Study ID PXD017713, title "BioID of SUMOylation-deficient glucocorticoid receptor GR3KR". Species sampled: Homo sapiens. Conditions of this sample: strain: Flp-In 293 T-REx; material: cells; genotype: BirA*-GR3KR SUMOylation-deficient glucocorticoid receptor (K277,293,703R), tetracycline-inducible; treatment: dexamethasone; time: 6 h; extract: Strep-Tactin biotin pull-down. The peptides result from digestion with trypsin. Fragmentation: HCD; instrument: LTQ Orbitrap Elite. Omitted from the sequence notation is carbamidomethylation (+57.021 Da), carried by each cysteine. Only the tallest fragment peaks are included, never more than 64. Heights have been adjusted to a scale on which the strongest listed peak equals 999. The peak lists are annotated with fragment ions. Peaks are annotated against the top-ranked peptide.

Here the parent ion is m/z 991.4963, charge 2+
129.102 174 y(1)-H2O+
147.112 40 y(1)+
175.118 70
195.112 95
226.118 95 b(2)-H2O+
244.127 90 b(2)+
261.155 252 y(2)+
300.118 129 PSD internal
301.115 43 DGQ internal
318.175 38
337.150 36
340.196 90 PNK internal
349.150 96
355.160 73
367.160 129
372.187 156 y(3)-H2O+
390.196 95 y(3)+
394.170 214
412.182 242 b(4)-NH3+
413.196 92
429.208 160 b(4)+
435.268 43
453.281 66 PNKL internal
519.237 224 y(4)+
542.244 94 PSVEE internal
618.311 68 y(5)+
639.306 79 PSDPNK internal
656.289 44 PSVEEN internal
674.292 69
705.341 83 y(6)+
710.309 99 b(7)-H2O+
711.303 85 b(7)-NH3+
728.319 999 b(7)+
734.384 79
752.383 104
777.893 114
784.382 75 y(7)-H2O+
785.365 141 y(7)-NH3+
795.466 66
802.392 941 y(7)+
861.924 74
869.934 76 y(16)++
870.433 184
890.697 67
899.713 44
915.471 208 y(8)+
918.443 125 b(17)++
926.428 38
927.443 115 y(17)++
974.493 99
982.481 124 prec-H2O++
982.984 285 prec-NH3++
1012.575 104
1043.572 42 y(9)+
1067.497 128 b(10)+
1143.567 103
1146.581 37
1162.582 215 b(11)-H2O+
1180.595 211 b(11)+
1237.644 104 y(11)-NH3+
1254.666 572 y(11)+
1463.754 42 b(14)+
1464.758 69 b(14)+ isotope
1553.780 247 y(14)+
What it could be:
1. KDGQPSDPNKLPSVEENK | secure
PTMs: none
Calculated monoisotopic mass: 1980.9752 Da
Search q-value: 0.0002
Protein's organism: Homo sapiens
Order not fixed by the main ion series: G3-Q4, P5-D7, P8-N9